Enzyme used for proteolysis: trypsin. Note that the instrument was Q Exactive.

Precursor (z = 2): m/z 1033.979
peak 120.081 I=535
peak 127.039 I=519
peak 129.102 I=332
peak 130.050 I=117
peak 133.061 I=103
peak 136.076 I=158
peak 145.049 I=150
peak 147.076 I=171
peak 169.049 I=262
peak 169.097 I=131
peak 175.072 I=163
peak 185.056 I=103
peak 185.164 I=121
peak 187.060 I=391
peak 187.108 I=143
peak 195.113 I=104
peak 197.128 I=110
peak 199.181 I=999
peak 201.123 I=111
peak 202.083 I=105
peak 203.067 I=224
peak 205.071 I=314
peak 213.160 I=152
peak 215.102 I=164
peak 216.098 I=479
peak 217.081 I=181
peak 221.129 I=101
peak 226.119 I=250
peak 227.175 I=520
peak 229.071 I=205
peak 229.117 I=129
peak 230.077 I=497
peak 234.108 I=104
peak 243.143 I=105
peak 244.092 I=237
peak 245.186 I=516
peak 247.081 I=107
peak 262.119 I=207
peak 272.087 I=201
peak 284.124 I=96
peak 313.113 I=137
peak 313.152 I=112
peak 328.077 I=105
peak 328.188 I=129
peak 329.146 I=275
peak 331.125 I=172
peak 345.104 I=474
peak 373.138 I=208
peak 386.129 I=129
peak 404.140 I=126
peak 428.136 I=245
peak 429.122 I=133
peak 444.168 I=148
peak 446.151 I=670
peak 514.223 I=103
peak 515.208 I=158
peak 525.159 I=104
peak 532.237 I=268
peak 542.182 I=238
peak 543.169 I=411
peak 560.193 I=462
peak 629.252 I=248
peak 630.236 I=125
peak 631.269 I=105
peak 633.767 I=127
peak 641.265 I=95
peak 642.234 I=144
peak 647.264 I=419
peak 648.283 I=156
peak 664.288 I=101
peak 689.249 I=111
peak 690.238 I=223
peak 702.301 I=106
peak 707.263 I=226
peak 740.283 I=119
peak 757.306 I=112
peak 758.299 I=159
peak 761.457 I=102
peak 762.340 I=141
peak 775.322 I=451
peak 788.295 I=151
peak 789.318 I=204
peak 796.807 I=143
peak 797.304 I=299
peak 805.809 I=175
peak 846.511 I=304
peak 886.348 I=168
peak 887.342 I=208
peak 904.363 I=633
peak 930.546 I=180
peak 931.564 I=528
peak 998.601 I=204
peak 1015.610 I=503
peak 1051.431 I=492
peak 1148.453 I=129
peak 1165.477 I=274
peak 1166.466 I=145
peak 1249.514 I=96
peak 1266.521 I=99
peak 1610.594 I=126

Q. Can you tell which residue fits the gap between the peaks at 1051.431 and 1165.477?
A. The residue mass of asparagine (N) is 114.043, which matches the gap of 114.046.

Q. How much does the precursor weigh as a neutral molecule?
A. 2065.943 Da [(m/z − 1.00728) × 2].

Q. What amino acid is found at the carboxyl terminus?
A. The residue is leucine or isoleucine (L/I).

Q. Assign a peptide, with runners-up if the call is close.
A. DSSNKDQEFNTDNDVLIL
Est. probability: 99%

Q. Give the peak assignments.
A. 245.186 y2, 203.067 b2, 404.140 b4, 532.237 b5, 647.264 b6, 775.322 b7, 904.363 b8, 1051.431 b9, 1165.477 b10, 1266.521 b11, 633.767 b11²⁺, 805.809 b14²⁺, 227.175 y2-H2O, 185.056 b2-H2O, 272.087 b3-H2O, 386.129 b4-H2O, 514.223 b5-H2O, 515.208 b5-NH3, 629.252 b6-H2O, 630.236 b6-NH3, 757.306 b7-H2O, 758.299 b7-NH3, 886.348 b8-H2O, 887.342 b8-NH3, 1148.453 b10-NH3, 796.807 b14-H2O²⁺, 797.304 b14-NH3²⁺, 175.072 a2, 313.113 int NTD-H2O, 328.188 int DVL, 329.146 int NDV, 331.125 int NTD, 345.104 int DND, 373.138 int DQE, 446.151 int TDND, 120.081 Imm-F

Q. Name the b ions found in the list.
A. b2, b4, b5, b6, b7, b8, b9, b10, b11 and b14.

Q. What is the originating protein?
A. Isoleucine--tRNA ligase, cytoplasmic (AA0117_g3765, A0A177DV08, Alternaria alternata), residues 951 to 968.